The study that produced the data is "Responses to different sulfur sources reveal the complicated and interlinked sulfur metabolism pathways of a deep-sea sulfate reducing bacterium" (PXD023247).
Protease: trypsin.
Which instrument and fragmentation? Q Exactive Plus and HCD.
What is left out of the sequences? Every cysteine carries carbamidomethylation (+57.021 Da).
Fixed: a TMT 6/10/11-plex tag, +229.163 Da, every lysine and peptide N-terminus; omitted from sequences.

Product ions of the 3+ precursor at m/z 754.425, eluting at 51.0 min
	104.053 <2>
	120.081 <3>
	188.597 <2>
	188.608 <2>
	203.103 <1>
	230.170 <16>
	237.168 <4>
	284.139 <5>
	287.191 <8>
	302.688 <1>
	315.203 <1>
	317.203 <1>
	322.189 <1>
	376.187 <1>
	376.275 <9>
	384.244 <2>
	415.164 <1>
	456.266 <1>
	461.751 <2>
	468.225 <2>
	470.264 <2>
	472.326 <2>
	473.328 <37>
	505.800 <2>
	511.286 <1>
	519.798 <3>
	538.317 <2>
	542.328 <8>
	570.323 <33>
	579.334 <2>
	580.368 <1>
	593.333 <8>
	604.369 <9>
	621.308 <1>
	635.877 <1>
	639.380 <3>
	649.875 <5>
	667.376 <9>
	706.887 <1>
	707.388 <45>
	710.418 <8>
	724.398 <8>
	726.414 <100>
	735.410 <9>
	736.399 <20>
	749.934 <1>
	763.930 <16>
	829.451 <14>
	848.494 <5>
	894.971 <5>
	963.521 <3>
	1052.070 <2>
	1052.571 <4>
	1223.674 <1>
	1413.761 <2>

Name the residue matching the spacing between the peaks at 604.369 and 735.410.
Delta = 131.041; match: methionine (M) (residue mass 131.040).

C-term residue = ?
K (lysine).

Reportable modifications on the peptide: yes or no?
Modifications to report: none.

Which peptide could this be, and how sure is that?
QERPQAVFLDIMMPK
How sure: 99%

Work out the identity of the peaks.
104.053 -> immonium M | 120.081 -> immonium F | 230.170 -> cleaved tag | 237.168 -> y2++ | 302.688 -> y3++ | 322.189 -> b3++ | 376.187 -> FLD internal | 376.275 -> y1 | 461.751 -> b6-NH3++ | 470.264 -> b6++ | 473.328 -> y2 | 511.286 -> b7-NH3++ | 519.798 -> b7++ | 593.333 -> b8++ | 604.369 -> y3 | 649.875 -> b9++ | 707.388 -> b10++ | 735.410 -> y4 | 763.930 -> b11++ | 829.451 -> b12++ | 848.494 -> y5 | 894.971 -> b13++ | 963.521 -> y6 | 1223.674 -> y8 | 1413.761 -> b10

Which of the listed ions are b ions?
b3, b6, b7, b8, b9, b10, b11, b12 and b13.

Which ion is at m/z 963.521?
For m/z 963.521, the assignment is y6: the last 6 residues (DIMMPK), charge 1+.

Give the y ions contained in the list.
y1, y2, y3, y4, y5, y6 and y8.

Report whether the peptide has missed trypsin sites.
No.